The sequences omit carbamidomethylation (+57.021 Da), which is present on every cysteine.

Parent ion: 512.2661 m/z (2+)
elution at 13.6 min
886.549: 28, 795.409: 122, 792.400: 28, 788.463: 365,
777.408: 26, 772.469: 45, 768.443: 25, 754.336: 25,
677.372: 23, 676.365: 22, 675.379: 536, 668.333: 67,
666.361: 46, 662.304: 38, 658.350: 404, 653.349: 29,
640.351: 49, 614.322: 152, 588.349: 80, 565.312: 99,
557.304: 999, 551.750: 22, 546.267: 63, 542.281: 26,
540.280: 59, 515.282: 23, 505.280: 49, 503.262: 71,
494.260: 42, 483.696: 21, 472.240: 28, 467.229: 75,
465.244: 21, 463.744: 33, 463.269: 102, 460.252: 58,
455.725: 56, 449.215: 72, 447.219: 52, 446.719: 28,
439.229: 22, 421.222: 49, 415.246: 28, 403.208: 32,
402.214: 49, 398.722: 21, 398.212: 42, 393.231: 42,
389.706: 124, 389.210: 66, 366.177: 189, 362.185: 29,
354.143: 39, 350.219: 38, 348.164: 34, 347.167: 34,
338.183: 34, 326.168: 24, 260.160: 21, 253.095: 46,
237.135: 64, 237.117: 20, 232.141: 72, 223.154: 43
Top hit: IDHTLPDGR
ID confidence: 0.75
Observed mass: 1022.518 Da
Explained peaks: y5 557.304, y6 658.350, b3 366.177, y7 795.409, b4 467.229, y2 232.141, b4-18 449.215, prec-18^2 503.262, y7-18^2 389.210, y5-17 540.280, y8^2 455.725, y6-18 640.351, int(DH) 253.095, y7^2 398.212, int(DHT) 354.143, y3 347.167, a3 338.183, b3-18 348.164, y8-18^2 446.719, b7 792.400, y7-18 777.408, b6 677.372, a4 439.229

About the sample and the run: Organism of origin: Adineta vaga. Experimental condition: material: whole animal soluble protein extract. Proteolytic enzyme: trypsin. Mass spectrometer used: timsTOF Pro.